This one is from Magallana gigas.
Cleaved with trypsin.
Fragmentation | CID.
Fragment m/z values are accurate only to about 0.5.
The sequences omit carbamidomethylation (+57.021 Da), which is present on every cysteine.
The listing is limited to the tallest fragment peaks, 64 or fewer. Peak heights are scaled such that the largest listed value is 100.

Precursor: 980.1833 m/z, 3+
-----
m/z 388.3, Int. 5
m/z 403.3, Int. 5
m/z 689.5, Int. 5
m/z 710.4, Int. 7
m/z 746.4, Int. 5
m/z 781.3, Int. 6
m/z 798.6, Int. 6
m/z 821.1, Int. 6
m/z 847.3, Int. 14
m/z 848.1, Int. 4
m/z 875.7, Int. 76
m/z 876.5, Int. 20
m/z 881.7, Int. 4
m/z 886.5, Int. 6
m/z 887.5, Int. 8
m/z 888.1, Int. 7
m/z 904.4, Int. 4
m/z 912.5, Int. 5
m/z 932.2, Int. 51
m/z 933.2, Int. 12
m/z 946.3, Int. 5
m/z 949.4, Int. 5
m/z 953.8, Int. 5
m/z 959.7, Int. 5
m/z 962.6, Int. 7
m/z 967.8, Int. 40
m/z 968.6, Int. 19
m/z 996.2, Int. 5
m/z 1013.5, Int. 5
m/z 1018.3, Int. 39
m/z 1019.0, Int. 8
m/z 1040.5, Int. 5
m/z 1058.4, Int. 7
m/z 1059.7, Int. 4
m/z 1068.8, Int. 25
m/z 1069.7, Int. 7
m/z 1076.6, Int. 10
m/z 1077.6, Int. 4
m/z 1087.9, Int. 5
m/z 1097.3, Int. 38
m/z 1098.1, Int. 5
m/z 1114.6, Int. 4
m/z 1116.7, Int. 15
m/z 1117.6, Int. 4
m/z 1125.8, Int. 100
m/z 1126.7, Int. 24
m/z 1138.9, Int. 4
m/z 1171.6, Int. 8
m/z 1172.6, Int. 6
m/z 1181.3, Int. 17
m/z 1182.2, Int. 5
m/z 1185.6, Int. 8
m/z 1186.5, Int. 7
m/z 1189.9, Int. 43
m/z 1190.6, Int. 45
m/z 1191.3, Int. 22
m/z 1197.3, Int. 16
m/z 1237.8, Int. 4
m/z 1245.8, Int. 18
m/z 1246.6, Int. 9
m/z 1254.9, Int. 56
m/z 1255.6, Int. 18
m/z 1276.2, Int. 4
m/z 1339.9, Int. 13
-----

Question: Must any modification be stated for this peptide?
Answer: None to report.

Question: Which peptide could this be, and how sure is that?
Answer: LFGLEEGGTTALGPALLIATTMAGQHPGSK, probability 0.99

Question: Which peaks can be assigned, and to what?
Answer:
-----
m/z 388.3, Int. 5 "y4"
m/z 403.3, Int. 5 "?"
m/z 689.5, Int. 5 "b6"
m/z 710.4, Int. 7 "y7"
m/z 746.4, Int. 5 "b7"
m/z 781.3, Int. 6 "y8"
m/z 798.6, Int. 6 "y16^2"
m/z 821.1, Int. 6 "b17^2"
m/z 847.3, Int. 14 "y17^2"
m/z 848.1, Int. 4 "?"
m/z 875.7, Int. 76 "y18^2"
m/z 876.5, Int. 20 "?"
m/z 881.7, Int. 4 "?"
m/z 886.5, Int. 6 "b9-H2O"
m/z 887.5, Int. 8 "?"
m/z 888.1, Int. 7 "?"
m/z 904.4, Int. 4 "b9"
m/z 912.5, Int. 5 "y9"
m/z 932.2, Int. 51 "y19^2"
m/z 933.2, Int. 12 "?"
m/z 946.3, Int. 5 "?"
m/z 949.4, Int. 5 "?"
m/z 953.8, Int. 5 "?"
m/z 959.7, Int. 5 "?"
m/z 962.6, Int. 7 "?"
m/z 967.8, Int. 40 "y20^2"
m/z 968.6, Int. 19 "?"
m/z 996.2, Int. 5 "?"
m/z 1013.5, Int. 5 "y10"
m/z 1018.3, Int. 39 "y21^2"
m/z 1019.0, Int. 8 "?"
m/z 1040.5, Int. 5 "?"
m/z 1058.4, Int. 7 "?"
m/z 1059.7, Int. 4 "?"
m/z 1068.8, Int. 25 "y22^2"
m/z 1069.7, Int. 7 "?"
m/z 1076.6, Int. 10 "b11"
m/z 1077.6, Int. 4 "b11 iso1"
m/z 1087.9, Int. 5 "?"
m/z 1097.3, Int. 38 "y23^2"
m/z 1098.1, Int. 5 "?"
m/z 1114.6, Int. 4 "y11"
m/z 1116.7, Int. 15 "y24-H2O^2"
m/z 1117.6, Int. 4 "?"
m/z 1125.8, Int. 100 "y24^2"
m/z 1126.7, Int. 24 "?"
m/z 1138.9, Int. 4 "?"
m/z 1171.6, Int. 8 "b12-H2O"
m/z 1172.6, Int. 6 "b12-H2O iso1"
m/z 1181.3, Int. 17 "y25-H2O^2"
m/z 1182.2, Int. 5 "?"
m/z 1185.6, Int. 8 "y12"
m/z 1186.5, Int. 7 "y12 iso1"
m/z 1189.9, Int. 43 "?"
m/z 1190.6, Int. 45 "y25^2"
m/z 1191.3, Int. 22 "?"
m/z 1197.3, Int. 16 "?"
m/z 1237.8, Int. 4 "?"
m/z 1245.8, Int. 18 "y26-H2O^2"
m/z 1246.6, Int. 9 "?"
m/z 1254.9, Int. 56 "y26^2"
m/z 1255.6, Int. 18 "?"
m/z 1276.2, Int. 4 "b26^2"
m/z 1339.9, Int. 13 "y28^2"
-----